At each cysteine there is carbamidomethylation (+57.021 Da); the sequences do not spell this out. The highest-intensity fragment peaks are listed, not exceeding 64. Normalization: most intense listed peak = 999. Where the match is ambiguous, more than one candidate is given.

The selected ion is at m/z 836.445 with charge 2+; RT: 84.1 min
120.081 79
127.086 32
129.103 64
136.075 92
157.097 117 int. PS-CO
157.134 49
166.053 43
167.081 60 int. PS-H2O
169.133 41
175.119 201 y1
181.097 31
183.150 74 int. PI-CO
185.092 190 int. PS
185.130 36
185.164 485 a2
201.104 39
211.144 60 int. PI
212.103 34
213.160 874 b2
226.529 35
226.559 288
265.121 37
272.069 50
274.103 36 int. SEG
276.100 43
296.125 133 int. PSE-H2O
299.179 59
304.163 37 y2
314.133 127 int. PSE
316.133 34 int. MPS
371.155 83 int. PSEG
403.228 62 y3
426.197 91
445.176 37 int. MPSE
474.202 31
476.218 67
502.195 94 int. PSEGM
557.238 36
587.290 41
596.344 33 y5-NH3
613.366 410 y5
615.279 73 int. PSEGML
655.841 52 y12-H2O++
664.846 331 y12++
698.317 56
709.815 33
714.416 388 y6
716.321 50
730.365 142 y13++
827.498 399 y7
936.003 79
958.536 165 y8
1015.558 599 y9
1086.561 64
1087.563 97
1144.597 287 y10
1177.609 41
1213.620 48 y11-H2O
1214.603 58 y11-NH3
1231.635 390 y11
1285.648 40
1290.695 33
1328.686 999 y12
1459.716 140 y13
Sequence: IVMPSEGMLTPIVER (confident)
Chemical formula: C73H126N18O22S2 | Calculated mass: 1670.8735 Da | Matched intensity: 80% | Backbone bonds with an ion: 12 of 14 | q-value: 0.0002 | Taxon: Fervidobacterium pennivorans | Precursor neutral mass: 1670.875 Da

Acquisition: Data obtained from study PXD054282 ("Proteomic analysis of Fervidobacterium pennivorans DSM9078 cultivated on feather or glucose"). This sample is of Fervidobacterium pennivorans DSM 9078 origin. Experimental condition: strain: DSM 9078; genome: CP003260. The sample was digested using trypsin. For these measurements the instrument was Orbitrap Exploris 480.